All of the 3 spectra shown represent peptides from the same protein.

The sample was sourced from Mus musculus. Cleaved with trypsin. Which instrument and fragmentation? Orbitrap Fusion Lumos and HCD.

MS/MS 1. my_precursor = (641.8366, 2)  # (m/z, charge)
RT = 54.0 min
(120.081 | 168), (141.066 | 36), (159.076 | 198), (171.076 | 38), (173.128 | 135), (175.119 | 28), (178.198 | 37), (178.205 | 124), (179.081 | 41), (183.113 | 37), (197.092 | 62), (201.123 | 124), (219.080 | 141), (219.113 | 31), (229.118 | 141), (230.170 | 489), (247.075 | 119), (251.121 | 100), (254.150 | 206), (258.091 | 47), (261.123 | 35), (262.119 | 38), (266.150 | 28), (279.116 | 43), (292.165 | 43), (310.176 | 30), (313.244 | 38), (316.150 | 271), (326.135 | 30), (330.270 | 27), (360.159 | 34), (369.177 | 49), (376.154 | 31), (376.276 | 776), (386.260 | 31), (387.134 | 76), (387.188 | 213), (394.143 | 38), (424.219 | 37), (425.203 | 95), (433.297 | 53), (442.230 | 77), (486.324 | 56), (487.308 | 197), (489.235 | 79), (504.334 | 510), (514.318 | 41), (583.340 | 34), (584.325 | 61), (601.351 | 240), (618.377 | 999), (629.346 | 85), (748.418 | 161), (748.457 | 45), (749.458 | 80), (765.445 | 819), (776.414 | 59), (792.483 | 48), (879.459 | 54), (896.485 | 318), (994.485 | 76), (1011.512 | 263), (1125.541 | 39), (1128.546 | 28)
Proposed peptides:
1. ASLDMFNQK(+229.16) (prob. 99%)
Annotated peaks:
(120.081 | 168) imm F, (141.066 | 36) b(2)-H2O+, (159.076 | 198) b(2)+, (171.076 | 38) unknown, (173.128 | 135) SL-CO internal, (175.119 | 28) unknown, (178.198 | 37) unknown, (178.205 | 124) unknown, (179.081 | 41) unknown, (183.113 | 37) SL-H2O internal, (197.092 | 62) unknown, (201.123 | 124) SL internal, (219.080 | 141) DM-CO internal, (219.113 | 31) unknown, (229.118 | 141) LD internal, (230.170 | 489) intact tag, (247.075 | 119) DM internal, (251.121 | 100) MF-CO internal, (254.150 | 206) b(3)-H2O+, (258.091 | 47) unknown, (261.123 | 35) unknown, (262.119 | 38) FN internal, (266.150 | 28) unknown, (279.116 | 43) MF internal, (292.165 | 43) unknown, (310.176 | 30) unknown, (313.244 | 38) unknown, (316.150 | 271) SLD internal, (326.135 | 30) unknown, (330.270 | 27) unknown, (360.159 | 34) LDM internal, (369.177 | 49) b(4)-H2O+, (376.154 | 31) unknown, (376.276 | 776) y(1)+, (386.260 | 31) unknown, (387.134 | 76) unknown, (387.188 | 213) b(4)+, (394.143 | 38) DMF internal, (424.219 | 37) unknown, (425.203 | 95) unknown, (433.297 | 53) unknown, (442.230 | 77) unknown, (486.324 | 56) y(2)-H2O+, (487.308 | 197) y(2)-NH3+, (489.235 | 79) unknown, (504.334 | 510) y(2)+, (514.318 | 41) unknown, (583.340 | 34) unknown, (584.325 | 61) unknown, (601.351 | 240) y(3)-NH3+, (618.377 | 999) y(3)+, (629.346 | 85) unknown, (748.418 | 161) y(4)-NH3+, (748.457 | 45) unknown, (749.458 | 80) unknown, (765.445 | 819) y(4)+, (776.414 | 59) unknown, (792.483 | 48) unknown, (879.459 | 54) y(5)-NH3+, (896.485 | 318) y(5)+, (994.485 | 76) y(6)-NH3+, (1011.512 | 263) y(6)+, (1125.541 | 39) unknown, (1128.546 | 28) unknown

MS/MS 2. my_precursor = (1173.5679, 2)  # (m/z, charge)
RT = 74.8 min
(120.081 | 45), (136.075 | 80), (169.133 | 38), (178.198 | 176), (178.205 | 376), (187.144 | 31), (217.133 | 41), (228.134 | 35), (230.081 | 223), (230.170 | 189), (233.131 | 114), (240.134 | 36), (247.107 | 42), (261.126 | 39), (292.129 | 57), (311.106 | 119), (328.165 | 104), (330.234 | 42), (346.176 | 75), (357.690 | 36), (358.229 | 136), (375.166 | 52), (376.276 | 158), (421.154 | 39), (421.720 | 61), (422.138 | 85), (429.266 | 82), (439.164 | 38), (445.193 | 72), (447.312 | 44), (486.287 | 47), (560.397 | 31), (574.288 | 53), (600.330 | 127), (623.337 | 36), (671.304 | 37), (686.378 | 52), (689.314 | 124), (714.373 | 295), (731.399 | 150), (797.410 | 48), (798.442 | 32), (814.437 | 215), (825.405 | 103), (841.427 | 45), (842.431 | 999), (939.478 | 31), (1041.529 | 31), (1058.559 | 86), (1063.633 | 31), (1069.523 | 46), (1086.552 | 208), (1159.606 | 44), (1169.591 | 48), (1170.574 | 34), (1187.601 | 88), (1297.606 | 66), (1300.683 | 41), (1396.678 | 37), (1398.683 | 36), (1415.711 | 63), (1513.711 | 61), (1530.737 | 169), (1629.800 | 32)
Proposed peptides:
1. (+229.16)-QAGNNQPFTLDDVQYM(+15.99)IF (prob. 99%)
Annotated peaks:
(120.081 | 45) imm F, (136.075 | 80) imm Y, (169.133 | 38) unknown, (178.198 | 176) unknown, (178.205 | 376) unknown, (187.144 | 31) unknown, (217.133 | 41) unknown, (228.134 | 35) VQ internal, (230.081 | 223) unknown, (230.170 | 189) intact tag, (233.131 | 114) M(+15.99)I-CO internal, (240.134 | 36) unknown, (247.107 | 42) unknown, (261.126 | 39) M(+15.99)I internal, (292.129 | 57) QY internal, (311.106 | 119) YM(+15.99) internal, (328.165 | 104) PFT-H2O internal, (330.234 | 42) a(1)+, (346.176 | 75) PFT internal, (357.690 | 36) unknown, (358.229 | 136) b(1)+, (375.166 | 52) unknown, (376.276 | 158) unknown, (421.154 | 39) unknown, (421.720 | 61) unknown, (422.138 | 85) unknown, (429.266 | 82) b(2)+, (439.164 | 38) QYM(+15.99) internal, (445.193 | 72) TLDD internal, (447.312 | 44) unknown, (486.287 | 47) b(3)+, (560.397 | 31) unknown, (574.288 | 53) PFTLD internal, (600.330 | 127) b(4)+, (623.337 | 36) unknown, (671.304 | 37) unknown, (686.378 | 52) a(5)+, (689.314 | 124) PFTLDD internal, (714.373 | 295) b(5)+, (731.399 | 150) unknown, (797.410 | 48) unknown, (798.442 | 32) unknown, (814.437 | 215) a(6)+, (825.405 | 103) b(6)-NH3+, (841.427 | 45) unknown, (842.431 | 999) b(6)+, (939.478 | 31) b(7)+, (1041.529 | 31) unknown, (1058.559 | 86) a(8)+, (1063.633 | 31) unknown, (1069.523 | 46) b(8)-NH3+, (1086.552 | 208) b(8)+, (1159.606 | 44) a(9)+, (1169.591 | 48) b(9)-H2O+, (1170.574 | 34) b(9)-NH3+, (1187.601 | 88) b(9)+, (1297.606 | 66) unknown, (1300.683 | 41) b(10)+, (1396.678 | 37) unknown, (1398.683 | 36) b(11)-NH3+, (1415.711 | 63) b(11)+, (1513.711 | 61) b(12)-NH3+, (1530.737 | 169) b(12)+, (1629.800 | 32) b(13)+

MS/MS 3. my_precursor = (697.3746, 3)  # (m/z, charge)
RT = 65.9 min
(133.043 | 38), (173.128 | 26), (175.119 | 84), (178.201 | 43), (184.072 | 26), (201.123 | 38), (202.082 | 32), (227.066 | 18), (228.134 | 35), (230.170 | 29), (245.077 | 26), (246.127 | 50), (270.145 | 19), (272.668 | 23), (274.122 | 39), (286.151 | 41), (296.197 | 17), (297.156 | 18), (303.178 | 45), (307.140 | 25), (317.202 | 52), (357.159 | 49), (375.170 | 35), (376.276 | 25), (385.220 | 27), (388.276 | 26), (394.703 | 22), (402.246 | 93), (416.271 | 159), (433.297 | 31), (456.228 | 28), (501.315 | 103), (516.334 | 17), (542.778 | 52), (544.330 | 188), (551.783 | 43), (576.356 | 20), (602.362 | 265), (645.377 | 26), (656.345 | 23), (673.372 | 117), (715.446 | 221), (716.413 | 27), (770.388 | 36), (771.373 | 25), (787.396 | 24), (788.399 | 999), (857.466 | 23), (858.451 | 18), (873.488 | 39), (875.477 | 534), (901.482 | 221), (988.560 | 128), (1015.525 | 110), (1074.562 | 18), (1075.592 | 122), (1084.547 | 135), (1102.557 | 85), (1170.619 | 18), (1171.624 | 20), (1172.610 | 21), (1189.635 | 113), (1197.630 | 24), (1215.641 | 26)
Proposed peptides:
1. (+229.16)-SVQEDINSLC(+57.02)LTVVQR (prob. 99%)
Annotated peaks:
(133.043 | 38) imm C(cam), (173.128 | 26) SL-CO internal, (175.119 | 84) y(1)+, (178.201 | 43) unknown, (184.072 | 26) NS-H2O internal, (201.123 | 38) SL internal, (202.082 | 32) NS internal, (227.066 | 18) ED-H2O internal, (228.134 | 35) VQ internal, (230.170 | 29) intact tag, (245.077 | 26) ED internal, (246.127 | 50) LC(+57.02)-CO internal, (270.145 | 19) unknown, (272.668 | 23) unknown, (274.122 | 39) LC(+57.02) internal, (286.151 | 41) y(2)-NH3+, (296.197 | 17) unknown, (297.156 | 18) unknown, (303.178 | 45) y(2)+, (307.140 | 25) unknown, (317.202 | 52) b(1)+, (357.159 | 49) C(+57.02)LT-H2O internal, (375.170 | 35) C(+57.02)LT internal, (376.276 | 25) unknown, (385.220 | 27) y(3)-NH3+, (388.276 | 26) a(2)+, (394.703 | 22) unknown, (402.246 | 93) y(3)+, (416.271 | 159) b(2)+, (433.297 | 31) unknown, (456.228 | 28) unknown, (501.315 | 103) y(4)+, (516.334 | 17) a(3)+, (542.778 | 52) unknown, (544.330 | 188) b(3)+, (551.783 | 43) unknown, (576.356 | 20) unknown, (602.362 | 265) y(5)+, (645.377 | 26) a(4)+, (656.345 | 23) b(4)-NH3+, (673.372 | 117) b(4)+, (715.446 | 221) y(6)+, (716.413 | 27) unknown, (770.388 | 36) b(5)-H2O+, (771.373 | 25) b(5)-NH3+, (787.396 | 24) unknown, (788.399 | 999) b(5)+, (857.466 | 23) y(7)-H2O+, (858.451 | 18) y(7)-NH3+, (873.488 | 39) a(6)+, (875.477 | 534) y(7)+, (901.482 | 221) b(6)+, (988.560 | 128) y(8)+, (1015.525 | 110) b(7)+, (1074.562 | 18) a(8)+, (1075.592 | 122) y(9)+, (1084.547 | 135) b(8)-H2O+, (1102.557 | 85) b(8)+, (1170.619 | 18) unknown, (1171.624 | 20) y(10)-H2O+, (1172.610 | 21) y(10)-NH3+, (1189.635 | 113) y(10)+, (1197.630 | 24) b(9)-H2O+, (1215.641 | 26) b(9)+

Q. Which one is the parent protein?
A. Hydroxymethylglutaryl-CoA synthase, mitochondrial (Hmgcs2, P54869).

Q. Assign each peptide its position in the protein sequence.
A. SVQEDINSLCLTVVQR (97-112), QAGNNQPFTLDDVQYMIF (283-300), ASLDMFNQK (359-367).

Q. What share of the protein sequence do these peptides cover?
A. Residue count: 43 covered of 508 total (8%).